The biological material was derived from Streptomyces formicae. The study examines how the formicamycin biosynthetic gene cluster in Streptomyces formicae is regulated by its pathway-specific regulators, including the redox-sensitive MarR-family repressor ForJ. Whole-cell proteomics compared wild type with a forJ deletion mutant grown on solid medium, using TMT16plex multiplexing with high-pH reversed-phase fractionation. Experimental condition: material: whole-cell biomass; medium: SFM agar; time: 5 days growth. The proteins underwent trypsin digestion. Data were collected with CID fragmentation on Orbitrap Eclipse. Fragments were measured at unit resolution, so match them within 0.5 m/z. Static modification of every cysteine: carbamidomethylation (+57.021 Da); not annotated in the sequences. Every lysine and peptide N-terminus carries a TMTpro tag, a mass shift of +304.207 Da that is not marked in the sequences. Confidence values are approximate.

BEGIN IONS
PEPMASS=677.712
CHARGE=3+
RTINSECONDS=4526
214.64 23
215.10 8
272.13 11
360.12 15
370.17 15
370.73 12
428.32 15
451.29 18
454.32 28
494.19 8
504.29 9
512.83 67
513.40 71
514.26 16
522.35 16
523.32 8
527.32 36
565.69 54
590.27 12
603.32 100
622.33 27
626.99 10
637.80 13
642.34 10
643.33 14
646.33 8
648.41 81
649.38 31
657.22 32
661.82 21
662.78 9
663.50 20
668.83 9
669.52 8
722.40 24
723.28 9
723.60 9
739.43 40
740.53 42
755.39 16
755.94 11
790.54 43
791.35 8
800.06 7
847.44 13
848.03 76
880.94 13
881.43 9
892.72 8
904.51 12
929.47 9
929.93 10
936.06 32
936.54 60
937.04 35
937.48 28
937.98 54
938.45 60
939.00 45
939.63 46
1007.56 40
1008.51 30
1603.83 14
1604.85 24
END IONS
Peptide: ETIPFDATLPVDRPR (99%)
Matched intensity: 28%
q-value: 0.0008
Protein: TolB protein (KY5_0227c, A0A291Q171)
Residues: 335-349
Protein's organism: Streptomyces formicae
Measured neutral mass: 2030.114 Da
Fragment matches: 214.64 y3++; 272.13 y2; 370.17 y6++; 428.32 y3; 512.83 y9++; 590.27 b8++; 637.80 b9-H2O++; 642.34 y5; 648.41 b3; 649.38 b3 isotope; 722.40 y6-NH3; 723.28 y6-NH3 isotope; 739.43 y6; 880.94 b13++; 892.72 b5; 929.47 b14++; 1007.56 b6; 1008.51 b6 isotope; 1603.83 b12